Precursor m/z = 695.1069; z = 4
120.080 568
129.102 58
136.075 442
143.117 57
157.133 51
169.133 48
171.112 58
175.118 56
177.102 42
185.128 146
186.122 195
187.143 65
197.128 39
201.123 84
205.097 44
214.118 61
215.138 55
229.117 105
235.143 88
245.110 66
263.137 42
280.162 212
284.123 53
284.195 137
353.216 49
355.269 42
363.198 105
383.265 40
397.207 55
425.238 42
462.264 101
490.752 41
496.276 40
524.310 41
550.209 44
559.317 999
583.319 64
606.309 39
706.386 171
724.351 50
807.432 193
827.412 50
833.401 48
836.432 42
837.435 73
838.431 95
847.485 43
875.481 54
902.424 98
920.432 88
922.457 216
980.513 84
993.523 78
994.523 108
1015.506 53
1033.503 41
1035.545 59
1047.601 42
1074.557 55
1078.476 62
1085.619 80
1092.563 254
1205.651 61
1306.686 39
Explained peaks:
175.118: y1 +R
363.198: y3 +TS
462.264: y4 +V
559.317: y5 +P
280.162: y5^2+
706.386: y6 +F
807.432: y7 +T
922.457: y8 +D
1035.545: y9 +L
1092.563: y10 +G
1205.651: y11 +L
1306.686: y12 +T
185.128: b2 +IA
284.195: b3 +V
383.265: b4 +V
833.401: b8
920.432: b9 +S
1074.557: y10-18
902.424: b9-18
1015.506: b10-18
157.133: a2
355.269: a4
143.117: int(AV-28)
169.133: int(PV-28)
171.112: int(AV)
177.102: int(GF-28)
187.143: int(TL-28)
197.128: int(PV)
201.123: int(SI)
205.097: int(GF)
215.138: int(TL)
229.117: int(LD)
120.080: immonium F
136.075: immonium Y
Call: IAVVGDYDSIYGFATLGLDTFPVTSR - 0.99
Elemental formula: C128H193N29O40 | Calculated mass: 2776.3960 Da | Matched intensity: 72% | Bond coverage: 16 of 25 | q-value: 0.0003 | Organism: Blautia producta | Neutral mass: 2776.398 Da

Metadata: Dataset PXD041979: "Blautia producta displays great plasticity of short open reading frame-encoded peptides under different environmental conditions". Sample origin: Blautia producta ATCC 27340 = DSM 2950. Recorded for this sample: strain: DSM 2950; genome: CP039126; material: cells; time: exponential phase; medium: YCFA; extract: low-molecular-weight fraction, basic depletion (ACN/TEAB). Proteins were subjected to digestion with trypsin. Fragmentation | HCD.